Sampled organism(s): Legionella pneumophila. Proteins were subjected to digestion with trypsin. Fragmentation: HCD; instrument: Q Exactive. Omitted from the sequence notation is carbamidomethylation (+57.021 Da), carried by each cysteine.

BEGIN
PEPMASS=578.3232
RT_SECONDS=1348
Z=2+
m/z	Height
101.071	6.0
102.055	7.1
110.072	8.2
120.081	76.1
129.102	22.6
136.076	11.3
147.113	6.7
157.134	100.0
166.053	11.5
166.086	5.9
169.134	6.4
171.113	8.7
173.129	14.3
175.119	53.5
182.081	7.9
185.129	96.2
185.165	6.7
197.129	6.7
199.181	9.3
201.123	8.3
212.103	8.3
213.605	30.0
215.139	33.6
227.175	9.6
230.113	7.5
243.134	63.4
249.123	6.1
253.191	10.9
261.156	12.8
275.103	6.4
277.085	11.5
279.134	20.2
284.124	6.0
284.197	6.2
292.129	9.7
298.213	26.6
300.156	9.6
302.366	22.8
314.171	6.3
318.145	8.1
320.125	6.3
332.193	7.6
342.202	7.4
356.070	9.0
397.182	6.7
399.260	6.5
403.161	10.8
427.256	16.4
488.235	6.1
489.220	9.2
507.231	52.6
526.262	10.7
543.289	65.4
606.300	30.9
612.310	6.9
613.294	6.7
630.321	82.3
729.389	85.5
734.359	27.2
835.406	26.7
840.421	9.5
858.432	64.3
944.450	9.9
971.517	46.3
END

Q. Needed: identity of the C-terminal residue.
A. Lysine, K.

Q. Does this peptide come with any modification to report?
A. Negative.

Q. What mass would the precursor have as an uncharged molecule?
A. Neutral mass = 2 × (m/z − 1.00728) = 1154.632 Da.

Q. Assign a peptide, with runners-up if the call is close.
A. ALLEVSPNANK
How sure: confident

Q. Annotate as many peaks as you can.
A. 102.06 imm E, 129.10 y1-18, 147.11 y1, 157.13 a2, 185.13 b2, 199.18 int. LL-28, 212.10 int. PN, 215.14 int. LE-28, 227.18 int. LL, 243.13 int. LE, 261.16 y2, 298.21 b3, 332.19 y3, 342.20 int. LEV, 397.18 int. PNAN, 399.26 a4, 427.26 b4, 526.26 y5-17, 543.29 y5, 612.31 y6-18, 613.29 y6-17, 630.32 y6, 729.39 y7, 840.42 y8-18, 858.43 y8, 971.52 y9

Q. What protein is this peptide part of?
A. Co-chaperone protein DjlA (djlA, Q9X772), residues 234 to 244.